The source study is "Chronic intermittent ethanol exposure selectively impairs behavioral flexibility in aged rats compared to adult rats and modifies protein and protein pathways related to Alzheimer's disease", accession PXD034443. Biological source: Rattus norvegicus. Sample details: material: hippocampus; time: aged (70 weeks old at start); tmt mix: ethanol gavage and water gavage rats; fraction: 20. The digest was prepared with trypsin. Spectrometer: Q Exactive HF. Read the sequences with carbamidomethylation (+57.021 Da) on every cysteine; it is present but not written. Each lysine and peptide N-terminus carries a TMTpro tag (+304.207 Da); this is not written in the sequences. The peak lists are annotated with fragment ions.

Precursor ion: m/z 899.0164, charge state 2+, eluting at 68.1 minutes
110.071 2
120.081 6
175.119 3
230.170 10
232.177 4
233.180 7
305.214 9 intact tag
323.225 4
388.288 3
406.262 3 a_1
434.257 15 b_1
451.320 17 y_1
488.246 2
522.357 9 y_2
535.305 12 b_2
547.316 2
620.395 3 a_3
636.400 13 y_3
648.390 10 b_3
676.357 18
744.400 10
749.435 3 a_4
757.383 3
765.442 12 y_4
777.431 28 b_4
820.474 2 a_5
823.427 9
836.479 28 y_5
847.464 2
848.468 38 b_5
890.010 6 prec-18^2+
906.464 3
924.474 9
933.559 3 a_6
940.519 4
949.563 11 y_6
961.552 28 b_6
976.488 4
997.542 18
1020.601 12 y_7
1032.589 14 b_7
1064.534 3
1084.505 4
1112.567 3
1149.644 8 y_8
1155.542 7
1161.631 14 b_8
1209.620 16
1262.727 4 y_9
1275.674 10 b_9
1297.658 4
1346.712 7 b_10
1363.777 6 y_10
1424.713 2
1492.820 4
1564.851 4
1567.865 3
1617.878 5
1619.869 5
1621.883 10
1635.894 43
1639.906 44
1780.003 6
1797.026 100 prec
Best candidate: ETLEAIAENAK
Conf.: very strong
Modifications: only the fixed ones | Neutral mass: 1796.018 Da